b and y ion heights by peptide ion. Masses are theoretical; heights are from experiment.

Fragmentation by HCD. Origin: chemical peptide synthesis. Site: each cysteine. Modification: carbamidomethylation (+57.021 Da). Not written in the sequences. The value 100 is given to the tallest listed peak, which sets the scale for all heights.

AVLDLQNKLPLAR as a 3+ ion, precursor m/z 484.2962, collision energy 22
171.113	19.4 <b2+>
175.119	0.4 <y1+>
228.650	3.3 <y4++>
246.156	0.3 <y2+>
284.197	1.6 <b3+>
285.192	0.3 <y5++>
349.240	0.1 <y6++>
359.240	0.7 <y3+>
406.261	0.5 <y7++>
441.756	2.8 <b8++>
456.293	17.2 <y4+>
470.290	1.1 <y8++>
498.298	0.9 <b9++>
512.308	0.4 <b5+>
526.832	6.3 <y9++>
546.824	0.1 <b10++>
569.377	1.4 <y5+>
584.346	17.6 <y10++>
640.888	100.0 <y11++>
690.422	2.4 <y12++>
697.472	0.3 <y6+>
754.409	0.4 <b7+>
811.515	0.5 <y7+>
882.504	2.4 <b8+>
939.573	0.1 <y8+>
995.588	0.5 <b9+>

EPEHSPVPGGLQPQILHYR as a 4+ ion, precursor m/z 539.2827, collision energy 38
175.119	11.7 <y1+>
227.103	1.4 <b2+>
238.124	3.9 <y3++>
294.666	2.2 <y4++>
338.182	14.0 <y2+>
339.148	0.5 <b6++>
351.208	0.9 <y5++>
460.258	4.2 <y12+++>
463.764	16.1 <y7++>
475.241	16.6 <y3+>
493.204	3.3 <b4+>
580.236	8.5 <b5+>
588.325	34.4 <y4+>
641.357	1.8 <y11++>
677.289	1.7 <b6+>
689.883	7.6 <y12++>
701.409	23.4 <y5+>
776.357	3.4 <b7+>
829.468	10.6 <y6+>
831.460	0.6 <y15++>
926.521	100.0 <y7+>
1054.579	9.4 <y8+>
1167.663	0.6 <y9+>
1224.685	2.1 <y10+>
1281.706	3.4 <y11+>

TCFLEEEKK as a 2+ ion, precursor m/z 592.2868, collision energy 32
147.113	9.7 <y1+>
262.086	58.2 <b2+>
275.208	19.8 <y2+>
404.250	8.1 <y3+>
409.154	15.7 <b3+>
461.748	4.0 <y7++>
522.238	2.7 <b4+>
533.293	11.1 <y4+>
541.763	20.8 <y8++>
651.281	1.1 <b5+>
662.336	27.9 <y5+>
775.420	44.1 <y6+>
780.323	0.9 <b6+>
909.366	0.8 <b7+>
922.488	100.0 <y7+>
1037.461	0.4 <b8+>
1082.519	6.3 <y8+>

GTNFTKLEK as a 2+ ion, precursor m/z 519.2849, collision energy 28
147.113	50.2 <y1+>
159.076	40.2 <b2+>
273.119	24.1 <b3+>
276.155	20.8 <y2+>
383.229	11.1 <y6++>
389.239	28.3 <y3+>
420.188	8.1 <b4+>
440.250	100.0 <y7++>
446.232	1.3 <b8++>
490.774	37.9 <y8++>
517.334	24.4 <y4+>
521.235	8.4 <b5+>
618.382	91.1 <y5+>
649.330	3.2 <b6+>
762.414	15.6 <b7+>
765.451	83.7 <y6+>
879.493	89.1 <y7+>
891.457	29.4 <b8+>

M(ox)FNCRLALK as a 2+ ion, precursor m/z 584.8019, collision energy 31
147.113	100.0 <y1+>
260.197	43.9 <y2+>
295.111	11.7 <b2+>
331.234	7.0 <y3+>
363.147	11.2 <b5++>
419.689	26.9 <b6++>
437.750	14.9 <y7++>
455.207	35.8 <b7++>
511.284	17.2 <y8++>
511.749	4.1 <b8++>
600.419	5.8 <y5+>
725.286	4.2 <b5+>
760.450	24.3 <y6+>
838.370	5.7 <b6+>
874.493	61.1 <y7+>
909.407	66.5 <b7+>
1021.561	18.4 <y8+>
1022.491	59.1 <b8+>

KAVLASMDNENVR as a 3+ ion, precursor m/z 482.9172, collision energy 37
175.119	100.0 <y1+>
274.187	19.8 <y2+>
299.208	8.7 <b3+>
388.230	58.2 <y3+>
412.292	25.7 <b4+>
483.329	40.5 <b5+>
517.273	46.1 <y4+>
570.361	45.2 <b6+>
631.316	94.7 <y5+>
746.343	86.2 <y6+>
816.428	8.7 <b8+>
877.383	7.0 <y7+>
964.415	7.1 <y8+>

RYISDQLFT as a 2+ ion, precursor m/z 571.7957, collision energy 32
120.066	19.4 <y1+>
267.134	32.3 <y2+>
320.172	2.9 <b2+>
382.190	3.7 <b6++>
433.256	7.8 <b3+>
520.288	5.9 <b4+>
635.315	32.6 <b5+>
763.373	96.2 <b6+>
876.457	100.0 <b7+>
1023.526	9.7 <b8+>

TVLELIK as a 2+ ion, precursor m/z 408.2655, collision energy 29
147.113	8.8 <y1+>
201.123	24.7 <b2+>
260.197	14.2 <y2+>
308.207	0.9 <y5++>
314.207	0.9 <b3+>
357.742	1.3 <y6++>
373.281	13.3 <y3+>
443.250	1.0 <b4+>
502.324	11.9 <y4+>
556.334	0.3 <b5+>
615.408	100.0 <y5+>
714.476	8.9 <y6+>

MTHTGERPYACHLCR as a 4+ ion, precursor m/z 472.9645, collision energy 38
175.119	42.7 <y1+>
224.620	2.3 <y3++>
233.095	6.2 <b2+>
293.150	25.4 <y4++>
335.150	63.4 <y2+>
359.497	4.1 <y8+++>
370.154	2.9 <b3+>
373.165	8.5 <y5++>
407.187	2.6 <b7++>
408.684	6.1 <y6++>
411.531	2.5 <y9+++>
448.234	94.9 <y3+>
473.552	11.0 <y11+++>
481.208	2.2 <b12+++>
490.215	4.3 <y7++>
507.235	34.6 <y12+++>
538.742	13.9 <y8++>
552.921	6.2 <y13+++>
572.764	3.1 <b10++>
585.293	42.3 <y4+>
616.792	11.5 <y9++>
652.779	2.7 <b11++>
681.314	7.5 <y10++>
709.824	62.3 <y11++>
745.323	20.9 <y5+>
760.348	100.0 <y12++>
813.367	2.0 <b7+>
816.360	15.1 <y6+>
979.424	10.1 <y7+>
1076.476	28.9 <y8+>

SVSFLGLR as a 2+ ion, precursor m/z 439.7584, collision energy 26
175.119	4.3 <y1+>
187.108	29.5 <b2+>
274.140	4.1 <b3+>
288.203	0.8 <y2+>
303.192	0.7 <y5++>
345.224	13.4 <y3+>
346.708	1.4 <y6++>
396.242	0.9 <y7++>
421.208	1.2 <b4+>
458.309	17.0 <y4+>
534.292	0.4 <b5+>
605.377	11.6 <y5+>
692.409	100.0 <y6+>
791.477	0.7 <y7+>

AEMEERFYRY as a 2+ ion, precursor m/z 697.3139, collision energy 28
182.081	6.1 <y1+>
201.087	34.0 <b2+>
332.127	5.3 <b3+>
338.182	8.1 <y2+>
402.711	33.2 <y5++>
461.170	5.0 <b4+>
467.233	54.2 <y6++>
501.246	9.2 <y3+>
531.754	3.6 <y7++>
590.213	1.4 <b5+>
597.274	100.0 <y8++>
606.777	45.3 <b9++>
648.314	20.6 <y4+>
661.795	3.2 <y9++>
746.314	9.1 <b6+>
893.382	5.8 <b7+>
1056.446	13.7 <b8+>

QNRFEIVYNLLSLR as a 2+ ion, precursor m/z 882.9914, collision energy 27
175.119	100.0 <y1+>
375.235	14.0 <y3+>
399.210	42.1 <b3+>
639.336	37.4 <b10++>
675.321	76.4 <b5+>
761.941	19.3 <y12++>
788.405	10.9 <b6+>
878.509	32.1 <y7+>
887.473	27.4 <b7+>
977.578	62.9 <y8+>
1090.662	79.0 <y9+>
1164.580	13.7 <b9+>
1219.704	17.3 <y10+>
1366.773	46.8 <y11+>
1590.864	17.3 <b13+>

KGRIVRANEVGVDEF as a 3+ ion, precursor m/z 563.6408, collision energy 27
166.086	100.0 <y1+>
295.129	5.8 <y2+>
410.156	2.8 <y3+>
512.804	8.0 <b9++>
562.338	11.5 <b10++>
590.849	24.7 <b11++>
640.383	41.4 <b12++>
697.897	90.9 <b13++>
762.418	88.4 <b14++>

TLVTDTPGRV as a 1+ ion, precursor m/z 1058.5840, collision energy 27
215.139	1.8 <b2+>
274.187	1.2 <y2+>
314.207	1.2 <b3+>
415.255	0.9 <b4+>
428.262	13.7 <y4+>
529.309	100.0 <y5+>
530.282	0.9 <b5+>
631.330	4.3 <b6+>
644.336	3.3 <y6+>
745.384	1.1 <y7+>
844.452	1.0 <y8+>
941.505	9.7 <b9+>